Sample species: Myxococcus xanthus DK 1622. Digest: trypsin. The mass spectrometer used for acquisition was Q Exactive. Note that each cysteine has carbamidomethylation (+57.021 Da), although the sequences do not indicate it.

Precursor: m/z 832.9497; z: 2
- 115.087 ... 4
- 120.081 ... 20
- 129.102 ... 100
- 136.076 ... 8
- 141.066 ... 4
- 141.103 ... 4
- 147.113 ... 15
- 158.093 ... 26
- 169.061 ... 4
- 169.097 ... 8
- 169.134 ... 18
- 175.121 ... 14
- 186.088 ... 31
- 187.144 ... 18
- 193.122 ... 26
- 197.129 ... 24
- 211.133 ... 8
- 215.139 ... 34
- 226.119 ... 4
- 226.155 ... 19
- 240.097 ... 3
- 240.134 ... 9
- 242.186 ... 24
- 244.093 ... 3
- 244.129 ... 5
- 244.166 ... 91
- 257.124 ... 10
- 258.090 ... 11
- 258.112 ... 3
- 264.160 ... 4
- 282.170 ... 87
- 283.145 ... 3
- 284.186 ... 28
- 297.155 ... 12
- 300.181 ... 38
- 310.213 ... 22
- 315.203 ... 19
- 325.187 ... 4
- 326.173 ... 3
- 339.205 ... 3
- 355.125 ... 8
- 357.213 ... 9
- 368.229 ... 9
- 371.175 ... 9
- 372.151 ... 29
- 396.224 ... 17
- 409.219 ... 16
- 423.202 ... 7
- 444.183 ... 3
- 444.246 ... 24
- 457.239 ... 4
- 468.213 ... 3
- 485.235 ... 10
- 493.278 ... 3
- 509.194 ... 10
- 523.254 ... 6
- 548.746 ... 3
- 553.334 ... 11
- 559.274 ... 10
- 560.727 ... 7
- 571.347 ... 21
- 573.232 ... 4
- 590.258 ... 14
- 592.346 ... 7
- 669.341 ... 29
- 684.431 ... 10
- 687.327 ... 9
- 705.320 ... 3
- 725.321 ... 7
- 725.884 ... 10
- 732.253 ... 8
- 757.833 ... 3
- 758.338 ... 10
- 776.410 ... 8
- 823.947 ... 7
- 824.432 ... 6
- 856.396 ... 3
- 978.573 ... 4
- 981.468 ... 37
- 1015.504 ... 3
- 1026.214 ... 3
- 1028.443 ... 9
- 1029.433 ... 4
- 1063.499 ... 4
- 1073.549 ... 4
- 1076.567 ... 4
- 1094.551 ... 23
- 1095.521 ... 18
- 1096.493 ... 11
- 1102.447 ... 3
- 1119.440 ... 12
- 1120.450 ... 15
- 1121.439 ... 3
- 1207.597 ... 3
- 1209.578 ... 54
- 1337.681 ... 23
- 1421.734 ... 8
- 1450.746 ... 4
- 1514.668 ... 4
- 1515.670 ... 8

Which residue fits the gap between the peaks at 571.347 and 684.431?
Here the gap is 113.084, a match for leucine or isoleucine (L/I) with its residue mass of 113.084.

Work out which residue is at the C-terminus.
K = lysine.

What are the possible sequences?
LTIKDIFFQDEAPK
Chance of being right: 0.99

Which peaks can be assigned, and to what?
120.081	imm F
129.102	y1-H2O
147.113	y1
187.144	a2
197.129	b2-H2O
215.139	b2
226.155	y2-H2O
244.166	y2
310.213	b3-H2O
315.203	y3
357.213	int IKD
423.202	int FFQ
444.246	y4
523.254	int DIFF
553.334	b5-H2O
559.274	y5
571.347	b5
669.341	y11++
684.431	b6
687.327	y6
725.884	y12++
776.410	y13++
823.947	p-H2O++
824.432	p-NH3++
978.573	b8
981.468	y8
1094.551	y9
1209.578	y10
1337.681	y11
1421.734	b12
1450.746	y12

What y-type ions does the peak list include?
y1, y2, y3, y4, y5, y6, y8, y9, y10, y11, y12 and y13.